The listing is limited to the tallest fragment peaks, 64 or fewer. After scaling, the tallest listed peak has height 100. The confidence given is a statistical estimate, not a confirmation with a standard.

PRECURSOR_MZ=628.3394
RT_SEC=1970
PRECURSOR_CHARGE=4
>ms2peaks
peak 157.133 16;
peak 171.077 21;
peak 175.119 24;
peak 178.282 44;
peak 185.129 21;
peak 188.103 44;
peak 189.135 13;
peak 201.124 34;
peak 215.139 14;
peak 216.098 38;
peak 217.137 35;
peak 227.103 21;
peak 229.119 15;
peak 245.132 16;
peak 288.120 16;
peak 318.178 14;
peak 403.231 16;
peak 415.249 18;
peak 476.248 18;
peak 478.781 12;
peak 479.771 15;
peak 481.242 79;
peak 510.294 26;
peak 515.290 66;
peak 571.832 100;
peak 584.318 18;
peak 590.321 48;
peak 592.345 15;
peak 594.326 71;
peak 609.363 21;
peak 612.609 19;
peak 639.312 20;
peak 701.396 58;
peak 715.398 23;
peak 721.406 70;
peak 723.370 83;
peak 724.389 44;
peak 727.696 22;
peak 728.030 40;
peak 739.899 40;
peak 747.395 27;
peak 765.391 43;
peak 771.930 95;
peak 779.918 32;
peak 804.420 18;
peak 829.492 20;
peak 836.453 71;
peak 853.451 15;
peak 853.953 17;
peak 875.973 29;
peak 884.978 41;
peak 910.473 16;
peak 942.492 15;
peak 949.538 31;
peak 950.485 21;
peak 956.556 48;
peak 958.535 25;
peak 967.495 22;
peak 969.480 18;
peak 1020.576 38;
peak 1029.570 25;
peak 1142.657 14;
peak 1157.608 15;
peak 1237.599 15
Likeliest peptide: LAETLVDPETGEILAEKGQILDR - 99%
Formula: C109H184N28O39
Mass error: +0.4 ppm
Share of listed intensity explained: 50%
Cleavages seen: 13 of 22
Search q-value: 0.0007
Stretches of unproven order: L1-A2, E3-V6, G11-I13, G18-I20, L21-D22
Ion assignments:
y1 175.12
y3 403.23
y6 701.40
y7 829.49
y7^2 415.25
y8 958.54
y8^2 479.77
y9 1029.57
y9^2 515.29
y10 1142.66
y10^2 571.83
y13^2 721.41
y14^2 771.93
y15^2 836.45
y16^2 884.98
y16^3 590.32
y17^2 942.49
b2 185.13
y16-H2O^2 875.97
b5-H2O 510.29
b6-H2O 609.36
b7-H2O 724.39
b9-H2O 950.49
b12-H2O 1237.60
a2 157.13
internal LD-CO 201.12
internal TL 215.14
internal PE 227.10
internal LD 229.12
internal ETG 288.12

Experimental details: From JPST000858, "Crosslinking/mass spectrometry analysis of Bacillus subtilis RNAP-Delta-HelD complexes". The proteins were cleaved with trypsin. Acquisition instrument: Orbitrap Fusion Lumos.